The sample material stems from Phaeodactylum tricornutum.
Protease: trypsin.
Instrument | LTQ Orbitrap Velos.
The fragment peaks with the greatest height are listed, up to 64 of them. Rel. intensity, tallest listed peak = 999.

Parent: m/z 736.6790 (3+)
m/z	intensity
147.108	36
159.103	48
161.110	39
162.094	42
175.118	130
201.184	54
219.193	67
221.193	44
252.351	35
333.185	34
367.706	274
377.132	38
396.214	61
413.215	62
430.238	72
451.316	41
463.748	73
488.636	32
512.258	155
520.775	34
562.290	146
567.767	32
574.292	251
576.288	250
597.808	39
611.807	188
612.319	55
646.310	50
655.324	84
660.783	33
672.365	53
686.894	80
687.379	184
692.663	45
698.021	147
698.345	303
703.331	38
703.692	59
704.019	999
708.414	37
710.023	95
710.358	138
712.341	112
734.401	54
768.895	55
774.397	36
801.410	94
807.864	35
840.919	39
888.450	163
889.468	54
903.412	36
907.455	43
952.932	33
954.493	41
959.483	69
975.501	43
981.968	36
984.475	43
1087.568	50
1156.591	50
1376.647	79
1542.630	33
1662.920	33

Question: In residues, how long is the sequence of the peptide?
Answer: 18 residues.

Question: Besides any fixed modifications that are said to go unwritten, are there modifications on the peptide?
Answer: Yes. Mods: an iTRAQ 8-plex tag on the N-terminus and phosphorylation on S7.

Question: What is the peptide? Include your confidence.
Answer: (+304.21)-SRADGYS(+79.97)QASNLGSPSAR (confidence 99%)

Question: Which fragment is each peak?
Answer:
m/z 175.118: y1 +R
m/z 333.185: y3 +SA
m/z 430.238: y4 +P
m/z 574.292: y6 +GS
m/z 687.379: y7 +L
m/z 801.410: y8 +N
m/z 888.450: y9 +S
m/z 959.483: y10 +A
m/z 734.401: b4
m/z 367.706: b4^2+
m/z 396.214: b5^2+ +G
m/z 954.493: b6 +Y
m/z 660.783: b9^2+ +S(+79.97)QA
m/z 413.215: y4-17
m/z 1376.647: y14-98
m/z 774.397: b5-17
m/z 512.258: b7-98^2+
m/z 576.288: b8-98^2+
m/z 611.807: b9-98^2+
m/z 655.324: b10-98^2+
m/z 712.341: b11-98^2+
m/z 768.895: b12-98^2+
m/z 840.919: b14-98^2+
m/z 704.019: parent-98^3+

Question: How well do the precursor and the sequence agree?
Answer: With a calculated m/z of 736.6831, the error comes to -5.6 ppm.

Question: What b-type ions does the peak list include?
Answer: b4, b5, b6 and b9.

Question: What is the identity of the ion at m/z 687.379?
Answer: m/z 687.379 = y7; the last 7 residues (LGSPSAR), charge 1+.

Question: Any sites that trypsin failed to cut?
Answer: The sequence shows 1: after R2.